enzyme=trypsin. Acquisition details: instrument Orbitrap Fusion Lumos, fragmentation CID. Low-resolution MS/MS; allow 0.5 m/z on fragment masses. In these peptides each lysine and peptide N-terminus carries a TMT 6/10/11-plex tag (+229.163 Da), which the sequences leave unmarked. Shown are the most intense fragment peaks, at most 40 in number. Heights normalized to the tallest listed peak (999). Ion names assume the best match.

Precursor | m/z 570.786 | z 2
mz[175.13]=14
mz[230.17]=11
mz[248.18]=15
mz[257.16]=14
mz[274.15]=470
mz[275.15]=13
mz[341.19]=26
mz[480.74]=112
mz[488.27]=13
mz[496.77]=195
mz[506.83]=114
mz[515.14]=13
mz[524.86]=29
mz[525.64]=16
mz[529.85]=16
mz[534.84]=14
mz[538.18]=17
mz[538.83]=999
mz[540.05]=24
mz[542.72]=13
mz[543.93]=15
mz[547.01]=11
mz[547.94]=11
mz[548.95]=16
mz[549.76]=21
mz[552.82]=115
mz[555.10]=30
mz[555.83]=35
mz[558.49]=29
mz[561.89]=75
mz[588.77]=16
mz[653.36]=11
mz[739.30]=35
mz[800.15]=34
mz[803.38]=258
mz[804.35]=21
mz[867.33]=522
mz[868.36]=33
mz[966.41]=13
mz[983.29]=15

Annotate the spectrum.
y2: 274.15
precursor-H2O(2+): 561.89
b5: 867.33
b5 M+1: 868.36

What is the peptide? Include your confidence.
1) M[Oxidation]M[Oxidation]EVDVR (90%)

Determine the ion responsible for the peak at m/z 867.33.
That peak, m/z 867.33, is b5: the first 5 residues (MMEVD), charge 1+.

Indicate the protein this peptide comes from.
Sphingosine-1-phosphate lyase 1 (SGPL1, O95470), residues 264 to 270.